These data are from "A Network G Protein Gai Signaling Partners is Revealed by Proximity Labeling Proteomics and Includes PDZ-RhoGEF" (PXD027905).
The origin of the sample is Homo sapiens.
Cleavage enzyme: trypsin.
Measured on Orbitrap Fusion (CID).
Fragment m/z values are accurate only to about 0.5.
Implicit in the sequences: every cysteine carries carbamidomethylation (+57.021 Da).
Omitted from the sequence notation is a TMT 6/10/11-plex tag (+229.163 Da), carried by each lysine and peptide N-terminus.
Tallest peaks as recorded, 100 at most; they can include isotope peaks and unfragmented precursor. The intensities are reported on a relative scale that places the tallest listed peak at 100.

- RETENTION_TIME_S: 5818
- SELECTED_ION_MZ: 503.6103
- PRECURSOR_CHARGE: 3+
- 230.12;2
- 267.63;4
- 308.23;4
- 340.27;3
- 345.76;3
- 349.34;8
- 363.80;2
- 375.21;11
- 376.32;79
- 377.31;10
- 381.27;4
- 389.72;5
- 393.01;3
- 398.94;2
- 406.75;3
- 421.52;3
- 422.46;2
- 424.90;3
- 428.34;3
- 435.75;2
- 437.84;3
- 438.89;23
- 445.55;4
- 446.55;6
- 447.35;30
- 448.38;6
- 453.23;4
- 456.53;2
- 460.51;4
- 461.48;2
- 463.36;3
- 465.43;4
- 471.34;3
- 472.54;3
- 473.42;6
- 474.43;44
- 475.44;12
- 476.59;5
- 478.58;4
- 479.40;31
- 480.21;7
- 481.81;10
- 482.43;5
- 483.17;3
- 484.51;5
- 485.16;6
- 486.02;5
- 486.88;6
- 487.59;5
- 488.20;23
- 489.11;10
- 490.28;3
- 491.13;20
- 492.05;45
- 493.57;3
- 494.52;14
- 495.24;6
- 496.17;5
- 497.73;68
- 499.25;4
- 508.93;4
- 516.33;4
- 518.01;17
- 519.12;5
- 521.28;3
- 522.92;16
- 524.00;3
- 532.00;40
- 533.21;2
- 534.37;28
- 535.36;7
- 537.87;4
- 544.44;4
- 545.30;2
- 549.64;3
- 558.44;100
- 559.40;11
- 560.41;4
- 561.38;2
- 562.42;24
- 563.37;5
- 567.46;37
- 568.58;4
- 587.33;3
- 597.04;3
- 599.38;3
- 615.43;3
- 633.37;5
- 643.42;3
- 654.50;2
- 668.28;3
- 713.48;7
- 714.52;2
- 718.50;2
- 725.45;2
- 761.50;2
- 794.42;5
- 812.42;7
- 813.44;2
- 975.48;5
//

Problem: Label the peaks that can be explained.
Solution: y1 = 376.32, y2 = 447.35, y3 = 534.37, y4^2+ = 349.34, b2 = 521.28, b4 = 725.45, b5 = 812.42, b6 = 975.48, b6^2+ = 488.20, b7^2+ = 532.00, b8^2+ = 567.46, b6-18^2+ = 479.40, b7-18^2+ = 522.92, b8-18^2+ = 558.44, prec-18^3+ = 497.73, y1 13C = 377.31, y2 13C = 448.38, y3 13C = 535.36, b5 13C = 813.44

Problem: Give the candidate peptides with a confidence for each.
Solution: QYFGSYSAK
Match probability: 99%